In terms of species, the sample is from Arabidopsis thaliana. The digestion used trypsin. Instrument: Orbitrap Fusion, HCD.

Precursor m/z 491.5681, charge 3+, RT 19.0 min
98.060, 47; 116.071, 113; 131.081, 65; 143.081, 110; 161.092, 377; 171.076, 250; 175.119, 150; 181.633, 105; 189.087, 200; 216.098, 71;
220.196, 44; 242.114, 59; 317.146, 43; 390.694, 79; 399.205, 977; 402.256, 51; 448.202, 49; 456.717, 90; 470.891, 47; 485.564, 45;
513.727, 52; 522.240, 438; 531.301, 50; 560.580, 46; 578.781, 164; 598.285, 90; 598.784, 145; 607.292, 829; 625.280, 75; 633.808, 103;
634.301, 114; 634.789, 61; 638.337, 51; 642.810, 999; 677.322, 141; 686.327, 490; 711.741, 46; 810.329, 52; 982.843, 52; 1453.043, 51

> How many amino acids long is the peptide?
Length: 13 residues.

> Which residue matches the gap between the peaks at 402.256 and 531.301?
The residue mass of glutamate (E) is 129.043, which matches the gap of 129.045.

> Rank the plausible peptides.
- TSAGIMDHEEARR, 99%

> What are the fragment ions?
161.09 -> a2, 171.08 -> b2-18, 175.12 -> y1, 189.09 -> b2, 216.10 -> SAG internal, 242.11 -> b3-18, 317.15 -> b4, 390.69 -> y6-17^2+, 399.21 -> y6^2+, 402.26 -> y3, 448.20 -> y7-17^2+, 456.72 -> y7^2+, 485.56 -> precursor-18^3+, 513.73 -> y8-17^2+, 522.24 -> y8^2+, 531.30 -> y4, 578.78 -> y9^2+, 598.29 -> y10-18^2+, 598.78 -> y10-17^2+, 607.29 -> y10^2+, 633.81 -> y11-18^2+, 634.30 -> y11-17^2+, 642.81 -> y11^2+, 677.32 -> y12-18^2+, 686.33 -> y12^2+

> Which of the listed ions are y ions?
y1, y3, y4, y6, y7, y8, y9, y10, y11 and y12.

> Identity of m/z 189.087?
m/z 189.087 represents b2, namely the first 2 residues (TS), charge 1+.

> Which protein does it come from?
Small ribosomal subunit protein uS8z/uS8w (RPS15AA, P42798), residues 106 to 118; it is shared, with other genes numbering 2.